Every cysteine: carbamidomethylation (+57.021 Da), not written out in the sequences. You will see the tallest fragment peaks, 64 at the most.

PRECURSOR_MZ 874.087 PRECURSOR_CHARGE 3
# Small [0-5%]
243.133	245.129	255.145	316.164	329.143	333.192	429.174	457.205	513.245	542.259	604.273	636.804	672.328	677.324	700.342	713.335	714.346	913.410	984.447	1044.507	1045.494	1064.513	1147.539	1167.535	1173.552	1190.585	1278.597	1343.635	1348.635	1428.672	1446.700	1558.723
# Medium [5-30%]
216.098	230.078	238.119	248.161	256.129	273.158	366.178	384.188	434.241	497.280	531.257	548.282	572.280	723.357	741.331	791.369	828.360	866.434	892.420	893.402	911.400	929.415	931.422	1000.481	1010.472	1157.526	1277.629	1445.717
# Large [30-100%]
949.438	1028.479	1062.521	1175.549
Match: DNVQFHSTVFPASQLGTNENWTK (0.99)
Modified residues: none
Calculated mass: 2619.2354 Da
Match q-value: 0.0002
Residues the ladder does not order: D1-N2, T22-K23
Labelled peaks:
internal SQ 216.098
b2+ 230.078
internal PAS-H2O 238.119
internal FP 245.129
y2+ 248.161
internal PAS 256.129
internal FPA 316.164
b3+ 329.143
internal PASQ 384.188
y3+ 434.241
b4+ 457.205
y4-NH3+ 531.257
y4+ 548.282
b5+ 604.273
b11++ 636.804
b12++ 672.328
y5+ 677.324
a6+ 713.335
y13-H2O++ 714.346
y13++ 723.357
b6+ 741.331
y6+ 791.369
b7+ 828.360
y7+ 892.420
b8-H2O+ 911.400
b8+ 929.415
y8-H2O+ 931.422
y8+ 949.438
y18-NH3++ 1000.481
b9-H2O+ 1010.472
b9+ 1028.479
y9-H2O+ 1044.507
y9-NH3+ 1045.494
y9+ 1062.521
b10-H2O+ 1157.526
y10-NH3+ 1173.552
b10+ 1175.549
y10+ 1190.585
y11+ 1277.629
b12+ 1343.635
y12+ 1348.635
y13-NH3+ 1428.672
y13+ 1445.717
b14+ 1558.723

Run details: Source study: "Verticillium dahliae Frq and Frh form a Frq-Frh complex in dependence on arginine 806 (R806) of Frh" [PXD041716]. Biological source: Verticillium dahliae JR2. Recorded for this sample: strain: JR2; material: mycelium; medium: simulated xylem medium; time: 2 days; extract: GFP pull-down eluate. For digestion, trypsin was used. Data were collected on Q Exactive HF. The peak lists were processed by MaxQuant, which moves fragments of known charge to their 1+ m/z.